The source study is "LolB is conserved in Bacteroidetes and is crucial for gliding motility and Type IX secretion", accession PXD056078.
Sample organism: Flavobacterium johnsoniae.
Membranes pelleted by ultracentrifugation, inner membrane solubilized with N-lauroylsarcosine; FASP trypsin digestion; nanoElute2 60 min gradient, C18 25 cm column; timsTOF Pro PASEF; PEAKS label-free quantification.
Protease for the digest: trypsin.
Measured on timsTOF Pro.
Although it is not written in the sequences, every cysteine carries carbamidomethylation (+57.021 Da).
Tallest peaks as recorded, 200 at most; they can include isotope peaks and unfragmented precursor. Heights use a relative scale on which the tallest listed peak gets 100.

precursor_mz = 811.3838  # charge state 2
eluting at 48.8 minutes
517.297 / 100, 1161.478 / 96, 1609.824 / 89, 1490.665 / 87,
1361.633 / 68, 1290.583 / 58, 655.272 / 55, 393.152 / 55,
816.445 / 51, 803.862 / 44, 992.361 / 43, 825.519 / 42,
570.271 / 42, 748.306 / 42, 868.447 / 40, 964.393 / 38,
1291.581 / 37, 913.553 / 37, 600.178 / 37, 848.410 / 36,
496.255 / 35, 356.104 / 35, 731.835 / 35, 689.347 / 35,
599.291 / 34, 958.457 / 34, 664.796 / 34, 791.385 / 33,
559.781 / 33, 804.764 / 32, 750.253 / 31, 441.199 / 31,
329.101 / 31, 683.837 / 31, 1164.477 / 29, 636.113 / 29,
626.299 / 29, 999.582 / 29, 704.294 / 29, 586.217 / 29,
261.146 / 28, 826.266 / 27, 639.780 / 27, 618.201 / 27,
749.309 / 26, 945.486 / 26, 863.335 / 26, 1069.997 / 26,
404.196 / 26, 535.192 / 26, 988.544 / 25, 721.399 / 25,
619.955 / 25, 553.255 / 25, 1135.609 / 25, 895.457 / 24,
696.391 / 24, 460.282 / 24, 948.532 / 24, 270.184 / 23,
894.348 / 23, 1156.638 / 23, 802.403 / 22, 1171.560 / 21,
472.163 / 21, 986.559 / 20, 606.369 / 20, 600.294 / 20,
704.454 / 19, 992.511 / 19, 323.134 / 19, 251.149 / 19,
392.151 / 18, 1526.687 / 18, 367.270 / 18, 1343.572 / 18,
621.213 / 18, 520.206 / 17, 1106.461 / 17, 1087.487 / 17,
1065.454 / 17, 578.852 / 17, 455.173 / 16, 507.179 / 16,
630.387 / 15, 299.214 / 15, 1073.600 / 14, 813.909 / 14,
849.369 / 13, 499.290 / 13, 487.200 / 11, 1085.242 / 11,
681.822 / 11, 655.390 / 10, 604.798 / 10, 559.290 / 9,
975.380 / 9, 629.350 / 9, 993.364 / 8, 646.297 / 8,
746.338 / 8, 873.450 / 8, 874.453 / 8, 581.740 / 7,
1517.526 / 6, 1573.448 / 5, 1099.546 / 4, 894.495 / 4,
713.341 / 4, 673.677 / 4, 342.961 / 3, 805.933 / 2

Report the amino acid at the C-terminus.
Residue: leucine or isoleucine (L/I).

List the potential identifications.
N[Deamidated]EFDELNEIGKAEL
Confidence: high, 95%

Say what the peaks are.
261.15 [y2], 392.15 [b3], 460.28 [y4], 499.29 [y5-H2O], 507.18 [b4], 517.30 [y5], 618.20 [b5-H2O], 630.39 [y6], 689.35 [y12++], 863.34 [b7], 975.38 [b8-NH3], 986.56 [y9], 1290.58 [b11], 1291.58 [b11 M+1], 1361.63 [b12], 1490.67 [b13]

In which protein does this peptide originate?
DUF805 domain-containing protein (Fjoh_0838, A5FLN8), residues 110 to 123.

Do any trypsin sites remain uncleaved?
It contains 1, located after K11.

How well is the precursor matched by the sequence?
The calculated m/z is 811.3832, so the error is +0.7 ppm.

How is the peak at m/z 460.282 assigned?
m/z 460.282 corresponds to y4, i.e. the last 4 residues (KAEL), charge 1+.